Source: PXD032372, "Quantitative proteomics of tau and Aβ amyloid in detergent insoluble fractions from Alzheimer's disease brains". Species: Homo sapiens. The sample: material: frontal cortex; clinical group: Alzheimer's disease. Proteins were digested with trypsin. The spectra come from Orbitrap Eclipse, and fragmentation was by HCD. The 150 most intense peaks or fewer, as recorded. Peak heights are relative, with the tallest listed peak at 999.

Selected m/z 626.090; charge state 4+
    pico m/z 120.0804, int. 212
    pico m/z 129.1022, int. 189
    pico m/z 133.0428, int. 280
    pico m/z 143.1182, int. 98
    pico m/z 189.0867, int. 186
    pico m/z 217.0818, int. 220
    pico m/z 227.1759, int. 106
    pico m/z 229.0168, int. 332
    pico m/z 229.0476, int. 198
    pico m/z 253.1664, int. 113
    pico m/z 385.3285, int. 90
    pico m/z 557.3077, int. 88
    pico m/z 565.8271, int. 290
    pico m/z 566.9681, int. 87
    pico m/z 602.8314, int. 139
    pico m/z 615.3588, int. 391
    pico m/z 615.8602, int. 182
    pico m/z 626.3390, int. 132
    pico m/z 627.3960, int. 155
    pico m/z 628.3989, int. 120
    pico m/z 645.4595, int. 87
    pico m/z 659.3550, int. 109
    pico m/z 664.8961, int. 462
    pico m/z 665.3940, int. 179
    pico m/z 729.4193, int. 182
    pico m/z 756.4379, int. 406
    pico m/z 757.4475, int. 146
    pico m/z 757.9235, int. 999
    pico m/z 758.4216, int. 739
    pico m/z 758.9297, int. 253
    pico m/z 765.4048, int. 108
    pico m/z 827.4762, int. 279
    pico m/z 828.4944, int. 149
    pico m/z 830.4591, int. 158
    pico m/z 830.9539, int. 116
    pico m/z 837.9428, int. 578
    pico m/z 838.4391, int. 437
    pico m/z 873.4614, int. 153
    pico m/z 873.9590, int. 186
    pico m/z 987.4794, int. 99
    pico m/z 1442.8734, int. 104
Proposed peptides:
1. LRPLFEAC(cam)GEVVQIRPIFSNR - fairly high
Modified residues: carbamidomethylation on C8 | From protein: Spliceosome associated factor 3, U4/U6 recycling protein (SART3, Q15020) | Residues: 722-742 | Protein's organism: Homo sapiens | Neutral mass: 2500.331 Da
Peak identities: immonium F 120.0804, immonium C(cam) 133.0428, b2-NH3 253.1664, y9-NH3²⁺ 557.3077, y9²⁺ 565.8271, y10²⁺ 615.3588, y10²⁺ isotope 615.8602, y11²⁺ 664.8961, y11²⁺ isotope 665.3940, y12²⁺ 729.4193, b6 756.4379, b6 isotope 757.4475, y13²⁺ 757.9235, y13²⁺ isotope 758.4216, y13²⁺ 2nd isotope 758.9297, b7 827.4762, y14²⁺ 837.9428, y14²⁺ isotope 838.4391, y15²⁺ 873.4614, y15²⁺ isotope 873.9590